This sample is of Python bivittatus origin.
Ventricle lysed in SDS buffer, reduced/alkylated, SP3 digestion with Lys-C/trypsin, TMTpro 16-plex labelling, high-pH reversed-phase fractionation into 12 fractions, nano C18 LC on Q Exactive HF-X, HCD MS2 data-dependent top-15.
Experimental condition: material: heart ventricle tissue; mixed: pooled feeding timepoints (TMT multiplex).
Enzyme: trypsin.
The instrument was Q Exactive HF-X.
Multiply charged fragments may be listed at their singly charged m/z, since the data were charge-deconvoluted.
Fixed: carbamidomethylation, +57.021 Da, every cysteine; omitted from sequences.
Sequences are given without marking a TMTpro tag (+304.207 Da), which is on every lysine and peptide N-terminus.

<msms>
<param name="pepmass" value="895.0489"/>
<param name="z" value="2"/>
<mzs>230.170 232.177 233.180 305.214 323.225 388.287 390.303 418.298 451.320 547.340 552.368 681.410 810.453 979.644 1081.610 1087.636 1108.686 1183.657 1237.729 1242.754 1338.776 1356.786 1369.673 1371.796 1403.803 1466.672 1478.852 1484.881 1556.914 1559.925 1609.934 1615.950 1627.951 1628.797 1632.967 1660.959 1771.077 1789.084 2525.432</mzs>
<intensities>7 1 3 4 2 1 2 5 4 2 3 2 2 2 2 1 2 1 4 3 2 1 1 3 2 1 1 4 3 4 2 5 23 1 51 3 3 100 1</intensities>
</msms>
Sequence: LEKEETK, 90%
Formula: C61[13C]21H140N12[15N]6O24; Monoisotopic mass: 1788.0815 Da; Share of listed intensity explained: 53%; Backbone bonds with an ion: 6 of 6; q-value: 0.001; Precursor neutral mass: 1788.083 Da; Residues the ladder does not order: none
Explained peaks: 451.320 y1, 552.368 y2, 681.410 y3, 810.453 y4, 1242.754 y5, 1371.796 y6, 418.298 b1, 547.340 b2, 979.644 b3, 1108.686 b4, 1237.729 b5, 1338.776 b6, 390.303 a1, 1789.084 precursor, 305.214 whole tag